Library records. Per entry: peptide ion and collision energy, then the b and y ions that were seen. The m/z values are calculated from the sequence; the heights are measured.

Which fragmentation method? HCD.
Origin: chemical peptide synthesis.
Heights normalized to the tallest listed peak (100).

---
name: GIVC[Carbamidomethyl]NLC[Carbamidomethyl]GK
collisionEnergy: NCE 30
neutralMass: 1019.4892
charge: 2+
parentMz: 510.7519
masses: [147.113,171.113,204.134,270.181,364.165,376.165,425.699,430.212,477.249,591.292,657.339,751.323,850.391]
heights: [11,36,12,9,30,12,30,1,14,42,1,100,79]
label: ["y1","b2","y2","b3","y3","y6^2","y7^2","b4","y4","y5","b6","y6","y7"]

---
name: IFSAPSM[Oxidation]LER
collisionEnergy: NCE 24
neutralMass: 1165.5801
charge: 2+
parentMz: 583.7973
masses: [175.119,261.160,304.162,348.192,374.687,410.205,419.229,453.721,527.255,651.313,748.366,819.403,906.435,1053.503]
heights: [2,41,1,13,20,6,5,5,11,3,72,15,100,10]
label: ["y1","b2","y2","b3","y6^2","y7^2","b4","y8^2","y9^2","y5","y6","y7","y8","y9"]

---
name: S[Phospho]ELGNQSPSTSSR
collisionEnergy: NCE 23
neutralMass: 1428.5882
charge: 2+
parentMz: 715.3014
masses: [175.119,262.151,297.048,349.183,410.132,450.231,467.154,482.228,510.739,537.263,567.281,581.197,631.802,634.315,709.255,721.348,796.287,849.406,963.449,1020.470,1133.555,1168.452]
heights: [3,8,10,15,37,7,11,3,6,4,60,9,2,100,25,92,19,34,25,88,6,2]
label: ["y1","y2","b2","y3","b3","y4","b4","y9^2","y10^2","y5","y11^2","b5","y12^2","y6","b6","y7","b7","y8","y9","y10","y11","b11"]

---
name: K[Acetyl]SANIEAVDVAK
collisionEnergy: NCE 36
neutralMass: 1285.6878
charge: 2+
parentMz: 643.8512
masses: [147.113,218.150,258.145,317.218,329.182,343.179,378.698,432.245,443.225,531.314,556.309,602.351,685.352,731.393,756.389,844.477,855.457,958.520,970.484,1029.557,1116.589]
heights: [47,81,100,66,74,3,3,98,49,46,26,68,15,92,9,44,2,34,6,51,43]
label: ["y1","y2","b2","y3","b3","b6^2","b7^2","y4","b4","y5","b5","y6","b6","y7","b7","y8","b8","y9","b9","y10","y11"]

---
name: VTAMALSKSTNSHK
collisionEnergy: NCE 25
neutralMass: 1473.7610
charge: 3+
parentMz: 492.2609
masses: [147.113,201.123,272.160,444.730,474.238,501.272,536.791,602.311,637.830,673.326,688.354,888.453]
heights: [2,18,1,2,1,4,12,18,100,3,66,3]
label: ["y1","b2","b3","y8^2","b5","y9^2","y10^2","y11^2","y12^2","y6","y13^2","y8"]

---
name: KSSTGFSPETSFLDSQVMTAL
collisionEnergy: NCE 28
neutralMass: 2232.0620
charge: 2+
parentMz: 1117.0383
masses: [132.102,203.139,216.134,303.166,304.187,404.214,435.227,461.235,534.296,555.259,608.304,628.793,662.354,685.335,695.336,742.849,749.386,786.365,792.389,850.394,899.928,921.431,965.449,977.497,1015.972,1022.479,1051.491,1109.511,1256.579,1369.663,1484.690,1571.722]
heights: [4,17,4,4,21,8,31,6,8,2,58,10,3,21,89,40,5,31,3,67,100,25,16,8,21,25,14,21,22,20,9,3]
label: ["y1","y2","b2","b3","y3","b4","y4","b5","y5","b11^2","b6","b12^2","y6","b13^2","b7","b14^2","y7","b15^2","b8","b16^2","b17^2","b9","b18^2","y9","b19^2","b10","b20^2","b11","b12","b13","b14","b15"]

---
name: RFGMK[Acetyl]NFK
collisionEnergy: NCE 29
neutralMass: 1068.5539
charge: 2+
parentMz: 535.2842
masses: [147.113,294.181,304.177,331.676,361.198,388.697,408.224,457.234,462.231,492.239,578.330,662.344,766.392,776.387,913.460,923.456]
heights: [47,39,4,13,2,11,14,1,15,23,5,44,6,100,10,53]
label: ["y1","y2","b2","b5^2","b3","b6^2","y3","y7^2","b7^2","b4","y4","b5","y6","b6","y7","b7"]

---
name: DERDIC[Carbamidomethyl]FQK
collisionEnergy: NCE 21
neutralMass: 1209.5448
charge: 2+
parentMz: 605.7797
masses: [147.113,275.171,401.178,422.240,468.698,483.745,516.205,532.727,548.266,582.270,629.289,695.354,789.320,936.388,1064.447]
heights: [7,4,1,3,3,6,5,3,100,1,2,6,5,8,12]
label: ["y1","y2","b3","y3","b7^2","y7^2","b4","b8^2","y8^2","y4","b5","y5","b6","b7","b8"]

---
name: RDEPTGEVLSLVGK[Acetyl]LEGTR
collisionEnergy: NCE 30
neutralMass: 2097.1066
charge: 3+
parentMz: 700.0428
masses: [175.119,276.167,333.188,373.214,393.175,401.178,401.725,442.709,451.259,462.231,499.251,507.801,542.767,575.315,599.278,648.843,656.300,745.420,762.407,785.342,802.442,884.411,901.510,997.495,1014.594,1084.527,1101.626,1197.611,1214.710,1296.679,1353.701]
heights: [4,5,20,3,7,3,3,17,8,20,9,2,13,21,4,1,4,15,3,40,100,39,51,13,11,15,21,16,5,5,2]
label: ["y1","y2","y3","y6^2","b7^2","b3","y7^2","b8^2","y8^2","y4","b9^2","y9^2","b10^2","y5","b5","b12^2","b6","y6","b14^2","b7","y7","b8","y8","b9","y9","b10","y10","b11","y11","b12","b13"]

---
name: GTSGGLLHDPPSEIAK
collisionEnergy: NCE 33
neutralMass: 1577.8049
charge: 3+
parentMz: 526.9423
masses: [147.113,159.076,218.150,274.158,322.684,331.234,371.211,460.277,497.254,547.309,553.796,610.338,638.848,644.361,667.359,681.338,710.875,741.414,838.405,856.441,993.500,1106.584]
heights: [12,28,16,1,1,6,19,2,21,6,12,4,14,14,30,7,75,100,1,18,12,2]
label: ["y1","b2","y2","y5^2","y6^2","y3","y7^2","y4","y9^2","y5","y10^2","y11^2","y12^2","y6","y13^2","b14^2","y14^2","y7","b9","y8","y9","y10"]